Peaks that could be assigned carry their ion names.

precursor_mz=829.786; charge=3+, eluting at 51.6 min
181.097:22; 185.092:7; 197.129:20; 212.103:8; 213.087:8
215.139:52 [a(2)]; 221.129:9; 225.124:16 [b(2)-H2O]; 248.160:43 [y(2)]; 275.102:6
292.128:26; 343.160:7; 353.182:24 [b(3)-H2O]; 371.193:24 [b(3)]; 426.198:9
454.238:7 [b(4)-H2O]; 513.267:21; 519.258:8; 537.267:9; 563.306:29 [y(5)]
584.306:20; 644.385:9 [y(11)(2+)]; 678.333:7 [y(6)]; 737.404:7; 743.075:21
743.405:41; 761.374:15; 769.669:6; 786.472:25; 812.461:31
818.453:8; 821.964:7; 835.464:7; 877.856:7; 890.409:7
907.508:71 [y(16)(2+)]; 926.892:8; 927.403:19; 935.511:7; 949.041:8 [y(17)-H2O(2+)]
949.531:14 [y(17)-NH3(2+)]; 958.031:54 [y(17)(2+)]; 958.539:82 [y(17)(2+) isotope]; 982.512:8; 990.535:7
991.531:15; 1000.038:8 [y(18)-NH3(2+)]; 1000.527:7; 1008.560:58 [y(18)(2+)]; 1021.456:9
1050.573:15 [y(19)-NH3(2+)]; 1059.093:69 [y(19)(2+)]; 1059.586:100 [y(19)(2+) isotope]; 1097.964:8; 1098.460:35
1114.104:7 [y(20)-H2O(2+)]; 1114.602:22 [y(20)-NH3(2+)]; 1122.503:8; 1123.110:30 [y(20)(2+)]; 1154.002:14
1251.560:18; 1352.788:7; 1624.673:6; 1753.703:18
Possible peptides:
* EIQTTTGNQQVLVRKLDLSDTK 90%
Modifications: none | Theoretical neutral mass: 2486.3340 Da | Bonds covered: 9 of 21 | From protein: Retinol dehydrogenase 11 (RDH11, Q8TC12) | Protein positions: 84-105 | Protein's organism: Homo sapiens | Neutral mass: 2486.336 Da

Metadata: Species: Homo sapiens. The sample: strain: U2OS; treatment: hydroxyurea; time: 2 h; extract: His10-SUMO-2 conjugate purification (denaturing). Peptides were generated by digestion with trypsin. The experiment used HCD for fragmentation.